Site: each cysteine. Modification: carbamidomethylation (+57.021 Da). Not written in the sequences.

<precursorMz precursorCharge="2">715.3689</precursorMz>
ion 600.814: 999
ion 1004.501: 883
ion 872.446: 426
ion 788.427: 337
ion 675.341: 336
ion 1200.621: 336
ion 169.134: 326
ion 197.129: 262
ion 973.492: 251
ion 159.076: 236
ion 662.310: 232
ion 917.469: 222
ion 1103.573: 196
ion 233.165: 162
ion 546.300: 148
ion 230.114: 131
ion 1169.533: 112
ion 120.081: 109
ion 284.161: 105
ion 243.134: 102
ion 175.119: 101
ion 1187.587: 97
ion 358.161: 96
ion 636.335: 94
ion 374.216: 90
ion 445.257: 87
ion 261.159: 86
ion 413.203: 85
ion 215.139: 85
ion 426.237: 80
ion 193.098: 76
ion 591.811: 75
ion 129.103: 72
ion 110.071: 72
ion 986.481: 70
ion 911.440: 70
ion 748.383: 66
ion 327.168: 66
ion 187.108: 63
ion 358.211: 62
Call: TGAPVSELETAGAAR
Match confidence: almost certain, 99%
Other possibilities: none
Modifications: none
Calculated monoisotopic mass: 1428.7209 Da
Intensity explained: 73%
Bonds covered: 11 of 14
Neutral mass: 1428.723 Da
Residues the ladder does not order: T1-G2, G12-A14
Assignments: 600.81 [y12++] | 1004.50 [y10] | 788.43 [y8] | 675.34 [y7] | 1200.62 [y12] | 169.13 [internal PV-CO] | 197.13 [internal PV] | 159.08 [b2] | 917.47 [y9] | 1103.57 [y11] | 546.30 [y6] | 230.11 [b3] | 284.16 [internal PVS] | 243.13 [internal EL] | 175.12 [y1] | 636.34 [y13++] | 374.22 [y4] | 445.26 [y5] | 413.20 [internal PVSE] | 215.14 [internal EL-CO] | 426.24 [b5] | 591.81 [y12-H2O++] | 327.17 [b4] | 187.11 [internal VS]

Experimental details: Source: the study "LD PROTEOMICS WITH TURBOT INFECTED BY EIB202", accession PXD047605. This sample is of Scophthalmus maximus origin. Recorded for this sample: material: liver lipid droplets; time: 48 hours post-injection; treatment: PBS injection (control). Digest: trypsin. Tandem mass spectra were obtained on Q Exactive HF by means of HCD fragmentation.